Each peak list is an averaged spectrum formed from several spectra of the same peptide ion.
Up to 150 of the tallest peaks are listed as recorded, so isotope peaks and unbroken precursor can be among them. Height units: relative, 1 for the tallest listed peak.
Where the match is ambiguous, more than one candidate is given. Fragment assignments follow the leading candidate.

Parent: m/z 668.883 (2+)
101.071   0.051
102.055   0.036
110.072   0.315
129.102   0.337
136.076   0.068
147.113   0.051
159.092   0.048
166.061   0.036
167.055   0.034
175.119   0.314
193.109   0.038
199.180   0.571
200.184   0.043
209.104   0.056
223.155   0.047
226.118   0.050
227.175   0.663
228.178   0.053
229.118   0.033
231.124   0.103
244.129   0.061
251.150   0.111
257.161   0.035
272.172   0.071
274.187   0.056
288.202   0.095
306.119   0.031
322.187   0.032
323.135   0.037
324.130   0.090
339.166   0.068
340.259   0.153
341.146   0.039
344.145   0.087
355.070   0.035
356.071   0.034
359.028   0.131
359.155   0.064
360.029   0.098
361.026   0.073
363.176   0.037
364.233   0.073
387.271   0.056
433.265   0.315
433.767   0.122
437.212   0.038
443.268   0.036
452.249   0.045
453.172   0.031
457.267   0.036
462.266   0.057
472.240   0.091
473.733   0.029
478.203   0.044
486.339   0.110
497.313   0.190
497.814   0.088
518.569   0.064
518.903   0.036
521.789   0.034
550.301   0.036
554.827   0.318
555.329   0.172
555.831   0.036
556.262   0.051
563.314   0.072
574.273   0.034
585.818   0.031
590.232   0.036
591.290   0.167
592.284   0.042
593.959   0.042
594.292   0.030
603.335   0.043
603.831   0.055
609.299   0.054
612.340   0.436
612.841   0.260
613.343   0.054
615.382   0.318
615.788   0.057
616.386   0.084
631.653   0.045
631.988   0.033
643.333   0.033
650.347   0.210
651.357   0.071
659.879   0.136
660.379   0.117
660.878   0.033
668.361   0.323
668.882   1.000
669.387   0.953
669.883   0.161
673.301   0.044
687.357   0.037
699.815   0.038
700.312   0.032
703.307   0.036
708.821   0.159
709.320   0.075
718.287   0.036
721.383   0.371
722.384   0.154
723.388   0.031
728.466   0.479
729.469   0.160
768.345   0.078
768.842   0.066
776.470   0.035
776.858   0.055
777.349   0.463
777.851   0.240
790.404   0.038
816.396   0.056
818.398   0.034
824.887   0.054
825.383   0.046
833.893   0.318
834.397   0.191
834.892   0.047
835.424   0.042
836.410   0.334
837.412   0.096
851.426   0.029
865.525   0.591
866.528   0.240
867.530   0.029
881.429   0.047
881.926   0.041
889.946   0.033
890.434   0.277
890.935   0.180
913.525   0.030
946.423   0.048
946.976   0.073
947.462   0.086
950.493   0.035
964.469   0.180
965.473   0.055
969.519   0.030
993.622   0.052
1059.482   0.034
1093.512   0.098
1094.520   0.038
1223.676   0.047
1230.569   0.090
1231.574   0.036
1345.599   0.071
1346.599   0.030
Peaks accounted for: 175.119 -> y1 +R, 274.187 -> y2 +V, 387.271 -> y3 +I, 486.339 -> y4 +V, 615.382 -> y5 +E, 728.466 -> y6 +I, 865.525 -> y7 +H, 433.265 -> y7++, 993.622 -> y8 +K, 497.313 -> y8++, 554.827 -> y9++ +D, 1223.676 -> y10 +N[Deamidated], 612.340 -> y10++, 229.118 -> b2 +IN[Deamidated], 344.145 -> b3 +D, 472.240 -> b4 +K, 609.299 -> b5 +H, 851.426 -> b7 +IE, 950.493 -> b8 +V, 257.161 -> y2-NH3, 603.335 -> y10-H2O++, 603.831 -> y10-NH3++, 591.290 -> b5-H2O, 659.879 -> prec-H2O++, 668.882 -> prec++, 359.155 -> internal N[Deamidated]DK, 102.055 -> immonium E, 110.072 -> immonium H, 433.767 -> y7++ isotope, 497.814 -> y8++ isotope, 555.329 -> y9++ isotope, 555.831 -> y9++ 2nd isotope, 592.284 -> b5-H2O isotope, 612.841 -> y10++ isotope, 613.343 -> y10++ 2nd isotope, 616.386 -> y5 isotope, 660.379 -> prec-H2O++ isotope, 660.878 -> prec-H2O++ 2nd isotope, 669.387 -> prec++ isotope, 669.883 -> prec++ 2nd isotope, 729.469 -> y6 isotope, 866.528 -> y7 isotope, 867.530 -> y7 2nd isotope
Peptide matches:
  IN[Deamidated]DKHIEVIVR [confident, 99%]
PTMs: deamidation on N2
Theoretical neutral mass: 1335.7510 Da
Protein match: DNA-directed RNA polymerase subunit beta' (rpoC, P0A8T7)
Protein's organism: Escherichia coli
Order not shown by the fragments: none

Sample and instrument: Sample organism: Escherichia coli. Fragmentation = HCD.